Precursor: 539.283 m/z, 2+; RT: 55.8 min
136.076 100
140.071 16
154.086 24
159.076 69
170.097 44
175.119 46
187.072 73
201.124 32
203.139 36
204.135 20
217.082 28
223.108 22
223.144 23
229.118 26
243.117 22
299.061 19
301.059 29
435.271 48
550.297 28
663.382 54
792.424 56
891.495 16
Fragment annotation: 175.119 [y1 +R], 435.271 [y3 +LF], 550.297 [y4 +D], 663.382 [y5 +L], 792.424 [y6 +E], 891.495 [y7 +V], 187.072 [b2 +DA], 159.076 [a2], 201.124 [internal VE-CO], 229.118 [internal VE]
Candidates:
#1 DAVELDLFR (prob. 0.99)
Mods: none | Formula: C48H76N12O16 | Theoretical neutral mass: 1076.5502 Da | Share of listed intensity explained: 54% | Bonds covered: 6 of 8 | Observed mass: 1076.551 Da | Cleavage: one end was not made by the enzyme | Residues whose order the peaks leave open: D1-A2, L7-F8

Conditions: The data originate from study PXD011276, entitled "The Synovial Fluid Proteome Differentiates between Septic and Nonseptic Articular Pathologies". The sample derives from Equus caballus. The study profiles the equine synovial fluid proteome to find protein markers that separate septic from non-septic joint disease, and osteoarthritis from osteochondrosis. Synovial fluid from clinically diagnosed horses and from healthy abattoir joints was compared by label-free quantitative proteomics. The runs here cover the healthy, osteoarthritis and osteochondrosis groups. Conditions of this sample: material: synovial fluid; health: osteoarthritis; extract: ProteoMiner low-abundance protein enrichment, on-bead tryptic digest. Enzyme: trypsin. MS instrument: Q Exactive.